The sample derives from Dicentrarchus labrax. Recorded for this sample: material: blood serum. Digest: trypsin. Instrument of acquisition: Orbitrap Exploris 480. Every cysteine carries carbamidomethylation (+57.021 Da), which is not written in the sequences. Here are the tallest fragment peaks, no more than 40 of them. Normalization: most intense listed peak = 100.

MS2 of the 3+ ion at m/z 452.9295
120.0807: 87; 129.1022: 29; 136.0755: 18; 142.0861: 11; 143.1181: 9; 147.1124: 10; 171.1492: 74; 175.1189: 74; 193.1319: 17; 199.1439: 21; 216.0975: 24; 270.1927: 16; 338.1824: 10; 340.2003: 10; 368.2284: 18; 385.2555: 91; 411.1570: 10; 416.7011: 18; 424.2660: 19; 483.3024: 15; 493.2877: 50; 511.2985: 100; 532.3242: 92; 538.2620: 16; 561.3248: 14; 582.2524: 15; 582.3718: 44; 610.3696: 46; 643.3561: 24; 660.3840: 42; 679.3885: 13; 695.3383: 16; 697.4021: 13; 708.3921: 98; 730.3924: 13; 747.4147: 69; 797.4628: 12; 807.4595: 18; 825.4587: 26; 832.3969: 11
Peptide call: RIPGSVSQFPLR, 99%
Explained intensity: 70% | From protein: Fibronectin (fn1b, A0A8C4NUH6) | Neutral mass: 1355.767 Da | Order not fixed by the main ion series: R1-I2, P3-G4, P10-L11
Assignments: imm. F at 120.08, y1 at 175.12, y3(2+) at 193.13, int. SQ at 216.10, b2 at 270.19, b7-H2O(2+) at 340.20, y3-NH3 at 368.23, y3 at 385.26, b4 at 424.27, a5 at 483.30, b5-H2O at 493.29, b5 at 511.30, y4 at 532.32, a6 at 582.37, b6 at 610.37, y5-NH3 at 643.36, y5 at 660.38, b7-H2O at 679.39, b7 at 697.40, y6-NH3 at 730.39, y6 at 747.41, a8 at 797.46, b8 at 825.46